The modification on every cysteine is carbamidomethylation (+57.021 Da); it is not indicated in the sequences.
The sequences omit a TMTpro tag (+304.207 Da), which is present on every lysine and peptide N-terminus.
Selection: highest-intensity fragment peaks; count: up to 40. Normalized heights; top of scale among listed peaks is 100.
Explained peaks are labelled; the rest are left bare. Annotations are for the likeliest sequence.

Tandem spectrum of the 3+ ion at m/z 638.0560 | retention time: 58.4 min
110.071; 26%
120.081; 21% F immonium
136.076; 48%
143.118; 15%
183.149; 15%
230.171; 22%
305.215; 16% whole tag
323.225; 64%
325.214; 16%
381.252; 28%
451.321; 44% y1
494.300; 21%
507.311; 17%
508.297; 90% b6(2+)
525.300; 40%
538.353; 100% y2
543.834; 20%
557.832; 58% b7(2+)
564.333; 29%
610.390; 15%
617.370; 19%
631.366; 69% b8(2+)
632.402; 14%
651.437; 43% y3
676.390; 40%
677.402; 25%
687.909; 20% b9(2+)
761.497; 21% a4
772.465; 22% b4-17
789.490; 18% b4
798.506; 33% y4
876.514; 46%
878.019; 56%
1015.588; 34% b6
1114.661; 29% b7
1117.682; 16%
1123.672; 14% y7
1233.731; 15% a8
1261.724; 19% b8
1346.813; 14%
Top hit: RTQVPEVFLSK (confident)
Modifications: only the fixed ones
Molecular formula: C75[13C]14H148N18[15N]4O23
Error: +1.2 ppm
Share of listed intensity explained: 52%
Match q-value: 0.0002
Source protein: Vitamin D-binding protein (Gc, P21614)
Species: Mus musculus
Measured neutral mass: 1911.146 Da

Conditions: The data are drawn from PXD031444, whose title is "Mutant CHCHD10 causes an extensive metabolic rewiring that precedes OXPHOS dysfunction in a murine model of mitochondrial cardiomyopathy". Species of origin: Mus musculus. The sample: material: heart. The proteins had been digested by trypsin. The instrument was Orbitrap Fusion Lumos, and the fragmentation method was HCD.